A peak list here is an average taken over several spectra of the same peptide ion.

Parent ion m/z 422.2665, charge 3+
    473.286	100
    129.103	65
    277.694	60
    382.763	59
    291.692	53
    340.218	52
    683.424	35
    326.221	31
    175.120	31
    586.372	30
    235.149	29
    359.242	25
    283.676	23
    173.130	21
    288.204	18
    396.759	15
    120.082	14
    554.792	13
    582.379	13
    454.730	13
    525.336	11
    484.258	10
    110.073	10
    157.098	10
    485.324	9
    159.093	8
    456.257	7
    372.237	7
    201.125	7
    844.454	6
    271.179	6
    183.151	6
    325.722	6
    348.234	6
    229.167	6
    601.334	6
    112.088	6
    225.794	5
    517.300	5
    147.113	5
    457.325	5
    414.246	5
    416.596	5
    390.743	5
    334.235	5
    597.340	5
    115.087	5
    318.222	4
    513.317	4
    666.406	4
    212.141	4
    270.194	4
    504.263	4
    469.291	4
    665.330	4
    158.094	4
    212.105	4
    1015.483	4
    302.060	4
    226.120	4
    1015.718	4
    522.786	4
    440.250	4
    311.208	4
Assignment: SKRLPPLNALR, very high
Modified residues: none
Theoretical neutral mass: 1263.7775 Da
Intensity explained: 47%
Protein match: Glycine cleavage system transcriptional activator (gcvA, P0A9F6)
Location: 2-12
Organism: Escherichia coli
Peak identities:
y1: 175.120
y2: 288.204
y3: 359.242
y4: 473.286
y5: 586.372
y6: 683.424
y7^2+: 390.743
y9^2+: 525.336
b3: 372.237
b4: 485.324
b5: 582.379
b5^2+: 291.692
b6^2+: 340.218
b7^2+: 396.759
y1-17: 158.094
y2-18: 270.194
y2-17: 271.179
y4-17: 456.257
a4: 457.325
parent-17^3+: 416.596
imm R-17: 112.088

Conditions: This one is from Escherichia coli. Fragmented by HCD.